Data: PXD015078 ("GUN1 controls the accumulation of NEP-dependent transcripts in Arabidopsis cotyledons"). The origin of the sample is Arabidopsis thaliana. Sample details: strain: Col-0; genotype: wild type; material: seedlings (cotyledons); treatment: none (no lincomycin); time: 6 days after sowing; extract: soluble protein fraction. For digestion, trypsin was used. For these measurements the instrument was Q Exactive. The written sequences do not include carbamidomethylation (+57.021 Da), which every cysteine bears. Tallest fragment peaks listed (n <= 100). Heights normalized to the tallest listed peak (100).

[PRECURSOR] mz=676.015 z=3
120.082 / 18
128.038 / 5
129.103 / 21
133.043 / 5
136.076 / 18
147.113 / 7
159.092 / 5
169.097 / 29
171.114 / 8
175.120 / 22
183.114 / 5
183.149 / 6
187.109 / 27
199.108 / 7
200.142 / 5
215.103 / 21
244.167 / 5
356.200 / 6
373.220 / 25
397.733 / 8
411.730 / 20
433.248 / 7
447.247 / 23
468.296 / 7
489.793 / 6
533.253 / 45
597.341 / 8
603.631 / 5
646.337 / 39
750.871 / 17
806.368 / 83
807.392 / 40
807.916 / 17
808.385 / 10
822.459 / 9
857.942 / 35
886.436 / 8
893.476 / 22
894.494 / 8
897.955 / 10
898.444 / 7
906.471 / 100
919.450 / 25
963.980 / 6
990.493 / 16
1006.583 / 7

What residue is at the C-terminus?
Residue: arginine (R).

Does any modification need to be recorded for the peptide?
Nope.

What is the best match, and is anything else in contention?
1. VDPTLREPQALCICPTR, 99%

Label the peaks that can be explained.
m/z 906.471: y15^2
m/z 806.368: y6
m/z 533.253: y4
m/z 646.337: y5
m/z 857.942: y14^2
m/z 187.109: a2
m/z 373.220: y3
m/z 919.450: y7
m/z 175.120: y1
m/z 215.103: b2
m/z 750.871: y12^2
m/z 990.493: y8
m/z 897.955: y15-17^2
m/z 171.114: internal PT-28
m/z 597.341: internal PTLRE
m/z 199.108: internal PT
m/z 468.296: internal PTLR
m/z 963.980: y16^2
m/z 133.043: imm(C(cam))

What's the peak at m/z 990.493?
At m/z 990.493 the ion is y8, which denotes the last 8 residues (ALCICPTR), charge 1+.

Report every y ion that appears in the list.
y1, y3, y4, y5, y6, y7, y8, y12, y14, y15 and y16.